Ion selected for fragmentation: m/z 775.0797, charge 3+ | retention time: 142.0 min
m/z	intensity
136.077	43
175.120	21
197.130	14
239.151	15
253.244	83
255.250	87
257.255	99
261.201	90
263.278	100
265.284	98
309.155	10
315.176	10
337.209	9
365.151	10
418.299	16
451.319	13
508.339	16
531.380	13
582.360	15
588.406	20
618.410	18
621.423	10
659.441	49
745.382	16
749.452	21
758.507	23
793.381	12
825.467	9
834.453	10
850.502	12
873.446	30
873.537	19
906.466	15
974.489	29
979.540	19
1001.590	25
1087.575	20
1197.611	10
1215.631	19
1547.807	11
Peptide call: [TMTpro]-LTVMTELYQDNEMK[TMTpro]
Chance of being right: 0.90
Close rivals: n/a
Modifications: a TMTpro tag on the N-terminus and a TMTpro tag on K14
Precursor mass error: +3.3 ppm
Intensity explained: 13%
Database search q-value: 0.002
Order taken from the database: T2-V3, L7-E12
Peak annotations: 451.32 -> y1, 582.36 -> y2, 418.30 -> b1, 618.41 -> b3, 749.45 -> b4, 850.50 -> b5, 979.54 -> b6, 136.08 -> immonium Y

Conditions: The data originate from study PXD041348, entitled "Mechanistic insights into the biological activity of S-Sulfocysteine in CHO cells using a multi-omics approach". Organism: Cricetulus griseus. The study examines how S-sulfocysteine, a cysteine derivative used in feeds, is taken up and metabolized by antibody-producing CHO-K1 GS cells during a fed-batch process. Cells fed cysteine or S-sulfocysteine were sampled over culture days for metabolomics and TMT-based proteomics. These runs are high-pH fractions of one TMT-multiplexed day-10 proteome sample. The sample: run type: fraction series; strain: CHO-K1 GS; material: cells; extract: tryptic peptides, high pH reversed-phase fraction; fraction: fraction 3. Digestion of the proteins employed trypsin. Recorded on timsTOF Pro.